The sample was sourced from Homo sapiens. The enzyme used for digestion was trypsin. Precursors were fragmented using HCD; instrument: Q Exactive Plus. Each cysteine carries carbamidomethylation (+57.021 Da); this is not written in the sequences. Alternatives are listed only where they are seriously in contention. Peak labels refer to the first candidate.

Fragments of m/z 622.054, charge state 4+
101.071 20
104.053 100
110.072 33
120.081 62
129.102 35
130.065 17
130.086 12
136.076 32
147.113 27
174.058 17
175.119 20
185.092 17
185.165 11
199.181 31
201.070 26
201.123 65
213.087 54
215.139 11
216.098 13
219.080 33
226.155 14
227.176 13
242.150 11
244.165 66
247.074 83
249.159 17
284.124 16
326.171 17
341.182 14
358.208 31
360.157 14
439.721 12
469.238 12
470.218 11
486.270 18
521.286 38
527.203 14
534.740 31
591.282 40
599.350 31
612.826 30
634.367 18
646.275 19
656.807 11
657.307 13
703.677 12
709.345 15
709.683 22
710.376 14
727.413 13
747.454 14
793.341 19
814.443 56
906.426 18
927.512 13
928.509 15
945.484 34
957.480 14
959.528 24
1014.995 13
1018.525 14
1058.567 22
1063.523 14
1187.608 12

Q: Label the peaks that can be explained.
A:
  101.07 Q immonium
  104.05 M immonium
  110.07 H immonium
  120.08 F immonium
  129.10 y1-H2O
  130.09 y1-NH3
  147.11 y1
  185.09 int. PD-CO
  213.09 int. PD
  216.10 int. SQ
  219.08 a2
  226.16 y2-H2O
  242.15 int. QL
  244.17 y2
  247.07 b2
  284.12 int. PDA
  326.17 int. DLP
  341.18 y3-NH3
  358.21 y3
  360.16 b3
  469.24 y4-NH3
  486.27 y4
  599.35 y5
  709.35 y18+++
  709.68 y18+++ M+1
  727.41 y6
  814.44 y7
  945.48 y8
  957.48 y16++
  1015.00 y17++
  1058.57 y9
  1063.52 y18++
  1187.61 y10

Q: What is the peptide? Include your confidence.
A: MDLPDAQDKFHELMSQLQNPK [99%]

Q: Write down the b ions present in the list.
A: b2 and b3.

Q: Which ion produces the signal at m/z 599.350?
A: m/z 599.350 is y5: the last 5 residues (LQNPK), charge 1+.